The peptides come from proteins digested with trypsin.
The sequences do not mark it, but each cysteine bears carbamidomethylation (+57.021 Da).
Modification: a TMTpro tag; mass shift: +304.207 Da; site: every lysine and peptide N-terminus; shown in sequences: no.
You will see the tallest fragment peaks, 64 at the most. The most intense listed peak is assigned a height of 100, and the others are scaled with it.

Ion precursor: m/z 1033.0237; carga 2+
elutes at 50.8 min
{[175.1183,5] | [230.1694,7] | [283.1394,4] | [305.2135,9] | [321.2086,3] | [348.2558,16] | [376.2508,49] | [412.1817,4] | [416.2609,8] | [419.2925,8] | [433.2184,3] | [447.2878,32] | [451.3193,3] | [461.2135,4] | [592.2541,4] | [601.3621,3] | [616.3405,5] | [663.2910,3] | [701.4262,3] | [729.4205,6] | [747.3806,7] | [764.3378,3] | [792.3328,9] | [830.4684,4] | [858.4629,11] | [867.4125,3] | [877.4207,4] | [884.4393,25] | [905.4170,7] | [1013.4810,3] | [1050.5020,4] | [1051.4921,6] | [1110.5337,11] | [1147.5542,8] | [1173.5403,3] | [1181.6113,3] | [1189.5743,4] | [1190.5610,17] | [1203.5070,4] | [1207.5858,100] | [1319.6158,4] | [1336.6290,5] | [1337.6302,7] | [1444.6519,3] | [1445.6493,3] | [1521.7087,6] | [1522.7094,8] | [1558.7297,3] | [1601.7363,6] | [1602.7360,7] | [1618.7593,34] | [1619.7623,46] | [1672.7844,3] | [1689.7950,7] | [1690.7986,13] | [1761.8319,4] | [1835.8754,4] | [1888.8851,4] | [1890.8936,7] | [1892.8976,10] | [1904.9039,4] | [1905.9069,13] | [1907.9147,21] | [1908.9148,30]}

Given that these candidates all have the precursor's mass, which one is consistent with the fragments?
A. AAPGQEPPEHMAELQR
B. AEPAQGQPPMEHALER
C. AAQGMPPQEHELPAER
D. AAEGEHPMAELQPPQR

A. Number of matched b and y ions: 18 for A, 5 for B, 5 for C and 5 for D.

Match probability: 99%
Labelled peaks: 175.12 y(1), 416.26 y(3), 616.34 y(5), 747.38 y(6), 884.44 y(7), 1013.48 y(8), 1110.53 y(9), 1207.59 y(10), 1336.63 y(11), 1521.71 y(13), 1618.76 y(14), 1689.80 y(15), 376.25 b(1), 447.29 b(2), 601.36 b(4), 729.42 b(5), 858.46 b(6), 1181.61 b(9), 867.41 y(7)-NH3, 1189.57 y(10)-H2O, 1190.56 y(10)-NH3, 1601.74 y(14)-NH3, 1672.78 y(15)-NH3, 348.26 a(1), 419.29 a(2), 701.43 a(5), 830.47 a(6), 283.14 int. PGQ, 412.18 int. PGQE, 461.21 int. PPEH, 592.25 int. PPEHM, 663.29 int. PPEHMA, 305.21 tag ion, 1337.63 y(11) M+1, 1522.71 y(13) M+1, 1602.74 y(14)-NH3 M+1, 1619.76 y(14) M+1, 1690.80 y(15) M+1